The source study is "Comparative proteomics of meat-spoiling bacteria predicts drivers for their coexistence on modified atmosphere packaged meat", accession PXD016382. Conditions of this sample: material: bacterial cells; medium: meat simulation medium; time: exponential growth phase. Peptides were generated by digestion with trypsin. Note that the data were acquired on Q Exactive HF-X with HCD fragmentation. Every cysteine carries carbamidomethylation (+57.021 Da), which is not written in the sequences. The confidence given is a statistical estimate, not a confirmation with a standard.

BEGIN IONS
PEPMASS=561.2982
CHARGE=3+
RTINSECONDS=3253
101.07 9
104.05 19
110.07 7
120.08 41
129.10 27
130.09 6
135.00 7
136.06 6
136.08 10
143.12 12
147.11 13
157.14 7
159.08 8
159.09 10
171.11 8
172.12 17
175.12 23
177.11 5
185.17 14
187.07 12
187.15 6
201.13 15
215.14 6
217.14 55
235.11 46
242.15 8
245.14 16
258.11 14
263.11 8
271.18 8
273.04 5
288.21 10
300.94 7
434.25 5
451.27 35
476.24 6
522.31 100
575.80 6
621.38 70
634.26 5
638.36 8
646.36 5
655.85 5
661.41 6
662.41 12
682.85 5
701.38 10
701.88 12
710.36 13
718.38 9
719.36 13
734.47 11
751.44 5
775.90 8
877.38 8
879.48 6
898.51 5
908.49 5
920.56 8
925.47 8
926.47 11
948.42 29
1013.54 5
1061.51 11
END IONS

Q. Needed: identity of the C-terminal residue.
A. R (arginine).

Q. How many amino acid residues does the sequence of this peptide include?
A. Number of residues: 14.

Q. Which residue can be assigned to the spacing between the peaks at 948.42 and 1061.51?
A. Difference 113.09, in line with leucine or isoleucine (L/I) (residue mass 113.08).

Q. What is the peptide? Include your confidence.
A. DFQNEKDALVAYLR
Certainty: secure

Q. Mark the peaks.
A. {"101.07": "immonium Q", "120.08": "immonium F", "136.08": "immonium Y", "143.12": "int. VA-CO", "159.08": "int. DA-CO", "171.11": "int. VA", "175.12": "y1", "187.07": "int. DA", "235.11": "a2", "263.11": "b2", "271.18": "y2-NH3", "288.21": "y2", "451.27": "y3", "522.31": "y4", "621.38": "y5", "634.26": "b5", "646.36": "y11²⁺", "701.88": "y12-NH3²⁺", "734.47": "y6", "877.38": "b7", "948.42": "b8", "1061.51": "b9"}

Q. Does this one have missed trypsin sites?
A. n = 1; after K6.